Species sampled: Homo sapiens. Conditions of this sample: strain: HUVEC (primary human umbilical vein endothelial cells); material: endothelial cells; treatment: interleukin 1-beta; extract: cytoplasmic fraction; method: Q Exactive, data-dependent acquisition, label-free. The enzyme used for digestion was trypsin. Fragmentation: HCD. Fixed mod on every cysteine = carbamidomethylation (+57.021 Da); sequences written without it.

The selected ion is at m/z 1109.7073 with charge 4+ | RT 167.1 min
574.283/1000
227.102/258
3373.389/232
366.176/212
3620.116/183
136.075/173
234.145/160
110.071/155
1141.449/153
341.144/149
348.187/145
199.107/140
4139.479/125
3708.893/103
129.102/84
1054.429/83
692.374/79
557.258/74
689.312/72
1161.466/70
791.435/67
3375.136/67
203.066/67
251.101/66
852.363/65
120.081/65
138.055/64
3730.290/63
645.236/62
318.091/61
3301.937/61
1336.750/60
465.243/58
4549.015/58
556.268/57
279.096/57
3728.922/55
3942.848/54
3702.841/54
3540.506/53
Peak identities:
234.145  y2
348.187  y3
574.283  y5
689.312  y6
852.363  y7
1054.429  y9
1141.449  y10
366.176  b3
465.243  b4
692.374  b6
791.435  b7
1161.466  b19++
129.102  y1-H2O
556.268  y5-H2O
557.258  y5-NH3
199.107  int. PE-CO
203.066  int. SD
227.102  int. PE
251.101  int. YN[Deamidated]-CO
279.096  int. YN[Deamidated]
318.091  int. SDD
341.144  int. PEN
645.236  int. PETSDD
110.071  immonium H
120.081  immonium F
136.075  immonium Y
Proposed sequence: LDHVNIVHYN[Deamidated]GCWDGFDYDPETSDDSLESSDYDPENSK
ID confidence: 85%
Molecular formula: C190H263N47O75S
Calculated monoisotopic mass: 4434.7931 Da
Share of listed intensity explained: 75%
Protein: Interferon-induced, double-stranded RNA-activated protein kinase (EIF2AK2, P19525)
Taxon: Homo sapiens
Neutral mass: 4434.800 Da
Stretches of unproven order: L1-H3, N5-I6, H8-D19, P20-E28, S30-D31, P34-E35, S37-K38